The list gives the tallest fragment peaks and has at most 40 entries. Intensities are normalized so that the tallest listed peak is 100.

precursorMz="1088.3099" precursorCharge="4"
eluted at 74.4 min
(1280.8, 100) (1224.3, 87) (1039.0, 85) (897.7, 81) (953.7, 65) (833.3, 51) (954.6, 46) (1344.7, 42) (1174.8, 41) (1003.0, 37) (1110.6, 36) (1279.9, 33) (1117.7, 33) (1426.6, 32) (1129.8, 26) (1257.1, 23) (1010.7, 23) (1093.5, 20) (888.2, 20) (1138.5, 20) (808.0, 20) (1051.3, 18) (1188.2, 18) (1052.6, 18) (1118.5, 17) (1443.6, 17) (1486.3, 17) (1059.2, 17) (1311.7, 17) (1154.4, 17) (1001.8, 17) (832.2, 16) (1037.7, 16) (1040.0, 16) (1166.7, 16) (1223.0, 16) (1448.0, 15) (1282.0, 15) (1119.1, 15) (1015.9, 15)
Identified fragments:
* 953.7 = y17^2
* 1039.0 = y19^2
* 1117.7 = y21^2
* 1059.2 = b17^2
* 1138.5 = b19^2
* 1166.7 = b20^2
* 1223.0 = b21^2
* 1279.9 = b22^2
* 1344.7 = b23^2
Candidate: GWLYYEAGQRFLEVQYLTGGLIEPDTPGRVPLDEALQR (uncertain, 60%)

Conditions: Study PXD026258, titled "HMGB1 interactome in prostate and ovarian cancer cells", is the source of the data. Sample organism: Homo sapiens. Sample details: material: cancer cells. Cleavage enzyme: trypsin. For these measurements the instrument was LTQ Orbitrap Velos and fragmentation was done by CID. Fragment m/z values are accurate only to about 0.5.